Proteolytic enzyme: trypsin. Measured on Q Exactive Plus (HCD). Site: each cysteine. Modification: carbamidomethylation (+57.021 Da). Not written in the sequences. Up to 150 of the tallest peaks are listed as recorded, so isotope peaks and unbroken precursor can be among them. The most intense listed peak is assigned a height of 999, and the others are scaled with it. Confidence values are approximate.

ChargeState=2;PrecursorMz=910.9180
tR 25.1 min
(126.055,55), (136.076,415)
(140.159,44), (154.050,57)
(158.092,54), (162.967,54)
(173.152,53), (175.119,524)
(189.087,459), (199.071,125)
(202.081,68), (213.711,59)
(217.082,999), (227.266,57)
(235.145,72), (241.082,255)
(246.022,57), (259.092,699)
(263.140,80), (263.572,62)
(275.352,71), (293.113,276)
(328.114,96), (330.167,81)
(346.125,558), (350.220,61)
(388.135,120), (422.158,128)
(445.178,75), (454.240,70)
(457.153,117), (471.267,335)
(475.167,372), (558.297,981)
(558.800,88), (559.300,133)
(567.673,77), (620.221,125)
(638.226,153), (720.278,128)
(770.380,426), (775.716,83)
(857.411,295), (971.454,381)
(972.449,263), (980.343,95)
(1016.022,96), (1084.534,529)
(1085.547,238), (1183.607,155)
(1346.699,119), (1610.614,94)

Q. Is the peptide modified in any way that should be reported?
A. Nope.

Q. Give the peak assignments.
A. immonium Y (136.076) | y1-NH3 (158.092) | y1 (175.119) | a2 (189.087) | b2-H2O (199.071) | int. NS (202.081) | b2 (217.082) | int. YV-CO (235.145) | int. EE-H2O (241.082) | int. EE (259.092) | int. YV (263.140) | int. EY (293.113) | b3-H2O (328.114) | b3 (346.125) | int. EEE (388.135) | int. EEY (422.158) | y4-NH3 (454.240) | b4-H2O (457.153) | y4 (471.267) | b4 (475.167) | y5 (558.297) | y5 13C (559.300) | b5-H2O (620.221) | b5 (638.226) | y7 (770.380) | y8 (857.411) | y9 (971.454) | y9 13C (972.449) | y10 (1084.534) | y11 (1183.607)

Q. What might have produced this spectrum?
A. SEEEYVINSPDSPAQR (99%)

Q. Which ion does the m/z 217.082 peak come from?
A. mz=217.082; ion=b2; description=the first 2 residues (SE), charge 1+

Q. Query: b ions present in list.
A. b2, b3, b4 and b5.

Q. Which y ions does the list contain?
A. y1, y4, y5, y7, y8, y9, y10 and y11.

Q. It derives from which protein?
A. OmpA family protein (IAE60_08760, A0A7G9TH95, Pseudoxanthomonas mexicana), residues 118 to 133; it is shared, with other genes numbering 1.